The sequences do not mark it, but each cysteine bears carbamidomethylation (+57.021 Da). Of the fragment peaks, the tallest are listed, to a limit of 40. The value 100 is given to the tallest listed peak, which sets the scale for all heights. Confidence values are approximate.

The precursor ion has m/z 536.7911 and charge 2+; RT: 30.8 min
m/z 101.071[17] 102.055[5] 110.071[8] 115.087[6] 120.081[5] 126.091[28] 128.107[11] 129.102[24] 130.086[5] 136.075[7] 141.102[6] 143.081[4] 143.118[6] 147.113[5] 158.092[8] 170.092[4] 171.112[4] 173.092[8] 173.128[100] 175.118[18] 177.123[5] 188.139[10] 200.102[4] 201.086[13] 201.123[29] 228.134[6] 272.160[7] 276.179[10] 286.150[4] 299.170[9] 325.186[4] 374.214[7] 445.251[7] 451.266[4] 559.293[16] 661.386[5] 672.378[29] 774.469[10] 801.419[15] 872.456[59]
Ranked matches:
1. TVAELNAAQR (confidence 0.99)
Error: +0.3 ppm | From protein: BMA-MBF-1 (bma-mbf-1, A0A0H5SBF1) | Residues: 31-40 | Protein's organism: Brugia malayi
Fragment assignments: 175.118 y1, 374.214 y3, 445.251 y4, 559.293 y5, 672.378 y6, 801.419 y7, 872.456 y8, 201.123 b2, 272.160 b3, 158.092 y1-NH3, 286.150 y2-NH3, 173.128 a2, 115.087 internal AA-CO, 143.081 internal AA, 143.118 internal VA-CO, 171.112 internal VA, 173.092 internal AE-CO, 200.102 internal AQ, 201.086 internal AE, 228.134 internal LN, 299.170 internal LNA, 101.071 Imm-Q, 102.055 Imm-E

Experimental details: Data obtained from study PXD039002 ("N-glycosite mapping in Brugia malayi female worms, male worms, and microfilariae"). The origin of the sample is Brugia malayi. Experimental condition: material: microfilariae; time: microfilariae; treatment: PNGase F deglycosylation in 18O water; extract: total tryptic peptides (no enrichment). Digestion enzyme: trypsin. The instrument in this experiment was Q Exactive; ions were fragmented by HCD.